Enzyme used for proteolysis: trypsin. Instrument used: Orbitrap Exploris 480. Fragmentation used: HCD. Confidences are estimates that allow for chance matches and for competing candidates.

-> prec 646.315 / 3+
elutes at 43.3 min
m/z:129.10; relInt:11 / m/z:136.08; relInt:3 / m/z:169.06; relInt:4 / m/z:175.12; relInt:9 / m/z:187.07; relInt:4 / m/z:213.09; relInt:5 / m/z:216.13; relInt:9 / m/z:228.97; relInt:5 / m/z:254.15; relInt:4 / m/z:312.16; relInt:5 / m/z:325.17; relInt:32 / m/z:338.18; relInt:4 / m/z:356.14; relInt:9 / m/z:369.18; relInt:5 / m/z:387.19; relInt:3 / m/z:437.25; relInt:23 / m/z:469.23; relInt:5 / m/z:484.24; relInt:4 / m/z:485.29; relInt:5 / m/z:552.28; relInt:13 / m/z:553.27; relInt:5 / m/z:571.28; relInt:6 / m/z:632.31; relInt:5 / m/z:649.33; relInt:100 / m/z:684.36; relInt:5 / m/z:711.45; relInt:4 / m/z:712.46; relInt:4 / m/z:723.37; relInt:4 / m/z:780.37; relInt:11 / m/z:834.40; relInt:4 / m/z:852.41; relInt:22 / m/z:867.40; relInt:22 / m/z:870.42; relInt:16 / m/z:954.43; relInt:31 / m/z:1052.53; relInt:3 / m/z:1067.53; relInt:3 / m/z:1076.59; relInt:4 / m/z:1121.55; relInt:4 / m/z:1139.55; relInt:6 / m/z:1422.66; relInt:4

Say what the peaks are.
136.08 [immonium Y], 169.06 [b2-H2O], 175.12 [y1], 187.07 [b2], 213.09 [int(PD)], 216.13 [int(SK)], 312.16 [int(PDV)], 325.17 [y5++], 338.18 [y2], 356.14 [int(PEE)], 369.18 [b4-H2O], 387.19 [b4], 437.25 [y3], 469.23 [int(PEEI)], 484.24 [int(KPEE)], 552.28 [y4], 649.33 [y5], 723.37 [b7-H2O], 780.37 [y6], 852.41 [b8-H2O], 867.40 [y7], 870.42 [b8], 954.43 [y8], 1052.53 [b10-H2O], 1067.53 [y9], 1139.55 [b11-H2O], 1422.66 [y12]

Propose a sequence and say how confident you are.
EGISKPEEISSMPDVYR (firm)

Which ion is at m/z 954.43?
The signal at m/z 954.43 corresponds to y8, namely the last 8 residues (SSMPDVYR), charge 1+.

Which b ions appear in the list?
b2, b4 and b8.